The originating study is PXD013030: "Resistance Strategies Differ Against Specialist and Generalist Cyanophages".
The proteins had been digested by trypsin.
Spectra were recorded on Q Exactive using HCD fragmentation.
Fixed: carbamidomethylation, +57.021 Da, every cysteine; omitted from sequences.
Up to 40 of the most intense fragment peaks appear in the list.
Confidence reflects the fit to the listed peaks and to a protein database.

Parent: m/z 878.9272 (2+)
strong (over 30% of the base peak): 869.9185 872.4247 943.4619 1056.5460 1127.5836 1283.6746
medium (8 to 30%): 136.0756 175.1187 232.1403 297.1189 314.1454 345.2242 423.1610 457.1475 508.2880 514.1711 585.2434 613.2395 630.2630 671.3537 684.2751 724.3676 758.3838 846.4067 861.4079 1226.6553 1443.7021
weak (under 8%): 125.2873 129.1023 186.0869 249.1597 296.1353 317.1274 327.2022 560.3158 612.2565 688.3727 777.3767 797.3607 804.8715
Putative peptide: QGQCGVALANSYYLGR (very high)
Modified residues: only the fixed ones
Mass error: +2.0 ppm
Specificity: one end was not made by the enzyme
Residues whose order the peaks leave open: Q1-G2
Ions assigned: {"175.1187": "y_1 +R", "232.1403": "y_2 +G", "345.2242": "y_3 +L", "508.2880": "y_4 +Y", "671.3537": "y_5 +Y", "758.3838": "y_6 +S", "872.4247": "y_7 +N", "943.4619": "y_8 +A", "1056.5460": "y_9 +L", "1127.5836": "y_10 +A", "1226.6553": "y_11 +V", "1283.6746": "y_12 +G", "1443.7021": "y_13 +C", "186.0869": "b_2 +QG", "314.1454": "b_3 +Q", "630.2630": "b_6 +CGV", "777.3767": "y_14-H2O^2+", "296.1353": "b_3-H2O", "297.1189": "b_3-NH3", "457.1475": "b_4-NH3", "514.1711": "b_5-NH3", "612.2565": "b_6-H2O", "613.2395": "b_6-NH3", "684.2751": "b_7-NH3", "797.3607": "b_8-NH3", "869.9185": "precursor-H2O^2+", "317.1274": "internal-CGV", "136.0756": "Y immonium"}